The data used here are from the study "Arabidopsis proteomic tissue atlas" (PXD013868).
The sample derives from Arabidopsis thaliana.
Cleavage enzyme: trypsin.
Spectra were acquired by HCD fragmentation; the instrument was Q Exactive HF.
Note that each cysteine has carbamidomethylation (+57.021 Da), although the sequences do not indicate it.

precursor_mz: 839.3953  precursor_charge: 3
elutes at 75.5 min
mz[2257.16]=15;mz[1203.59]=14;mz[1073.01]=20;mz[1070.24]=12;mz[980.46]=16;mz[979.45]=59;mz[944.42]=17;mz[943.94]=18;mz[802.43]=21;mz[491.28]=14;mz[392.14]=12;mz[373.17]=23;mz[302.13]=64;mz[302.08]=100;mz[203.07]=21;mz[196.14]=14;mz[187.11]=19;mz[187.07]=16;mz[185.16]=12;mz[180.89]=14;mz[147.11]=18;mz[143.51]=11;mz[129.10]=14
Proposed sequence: SDVASVASADEFEYKDPVDGSISK, 90%
Modifications: none
Monoisotopic mass: 2515.1602 Da
Mass error: +1.5 ppm
Explained intensity: 55%
Cleavages seen: 8 of 23
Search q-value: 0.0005
Precursor neutral mass: 2515.164 Da
Residues the ladder does not order: S1-D2, S5-V6, S8-D16, P17-D19, G20-S23
Peak identities:
m/z 129.10: y1-H2O
m/z 147.11: y1
m/z 187.07: internal AD
m/z 187.11: internal SV
m/z 203.07: b2
m/z 302.13: b3
m/z 373.17: b4
m/z 392.14: internal DEF
m/z 491.28: y5
m/z 802.43: y8
m/z 943.94: y17++
m/z 979.45: y18++